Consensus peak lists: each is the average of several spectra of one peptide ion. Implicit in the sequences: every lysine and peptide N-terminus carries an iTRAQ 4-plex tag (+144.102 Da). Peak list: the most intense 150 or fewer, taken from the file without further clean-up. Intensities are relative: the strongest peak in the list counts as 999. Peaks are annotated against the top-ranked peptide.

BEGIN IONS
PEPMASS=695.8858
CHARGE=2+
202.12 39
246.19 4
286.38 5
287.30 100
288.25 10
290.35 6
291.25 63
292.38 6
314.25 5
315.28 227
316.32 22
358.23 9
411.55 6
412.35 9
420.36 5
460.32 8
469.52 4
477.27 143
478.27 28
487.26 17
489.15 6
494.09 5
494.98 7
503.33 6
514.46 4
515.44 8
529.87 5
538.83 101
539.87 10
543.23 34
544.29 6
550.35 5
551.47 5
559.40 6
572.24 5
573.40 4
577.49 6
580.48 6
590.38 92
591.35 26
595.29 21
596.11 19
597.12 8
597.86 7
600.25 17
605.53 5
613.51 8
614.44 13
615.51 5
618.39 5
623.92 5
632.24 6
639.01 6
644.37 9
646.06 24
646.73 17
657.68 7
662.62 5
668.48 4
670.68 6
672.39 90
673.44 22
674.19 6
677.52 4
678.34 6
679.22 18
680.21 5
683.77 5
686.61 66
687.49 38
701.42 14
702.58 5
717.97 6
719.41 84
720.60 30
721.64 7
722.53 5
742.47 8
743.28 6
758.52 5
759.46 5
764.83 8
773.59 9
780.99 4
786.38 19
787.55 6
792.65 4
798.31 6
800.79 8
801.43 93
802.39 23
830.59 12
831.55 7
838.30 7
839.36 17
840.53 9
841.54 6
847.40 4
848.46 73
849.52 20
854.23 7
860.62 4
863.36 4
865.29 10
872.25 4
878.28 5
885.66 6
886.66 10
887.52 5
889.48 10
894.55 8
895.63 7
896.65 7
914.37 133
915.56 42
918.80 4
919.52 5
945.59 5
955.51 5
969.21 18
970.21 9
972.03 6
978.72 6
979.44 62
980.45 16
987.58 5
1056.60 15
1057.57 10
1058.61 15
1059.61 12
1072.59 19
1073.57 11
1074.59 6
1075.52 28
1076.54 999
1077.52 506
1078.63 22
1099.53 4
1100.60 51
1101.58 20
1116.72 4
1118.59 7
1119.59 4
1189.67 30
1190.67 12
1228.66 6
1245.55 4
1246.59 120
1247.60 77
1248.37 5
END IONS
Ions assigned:
291.25: y1
477.27: y2
590.38: y3
719.41: y4
848.46: y5
979.44: y6
1076.54: y7
538.83: y7++
1189.67: y8
595.29: y8++
202.12: b1
315.28: b2
543.23: b4
672.39: b5
801.43: b6
914.37: b7
1100.60: b8
287.30: a2
478.27: y2 iso1
544.29: b4 iso1
591.35: y3 iso1
673.44: b5 iso1
720.60: y4 iso1
802.39: b6 iso1
849.52: y5 iso1
915.56: b7 iso1
980.45: y6 iso1
1077.52: y7 iso1
1101.58: b8 iso1
1190.67: y8 iso1
Candidate: GIPMEELWK
Match confidence: firm, 99%
Calculated monoisotopic mass: 1389.7570 Da | Matched intensity: 72% | Cleavages seen: 8 of 8 | Protein match: Small ribosomal subunit protein uS5c (rps5, P93014) | Position in protein: 295-303 | Protein's organism: Arabidopsis thaliana

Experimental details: Organism(s): Arabidopsis thaliana. These are CID spectra. The fragment scans are low resolution (about ±0.5 m/z).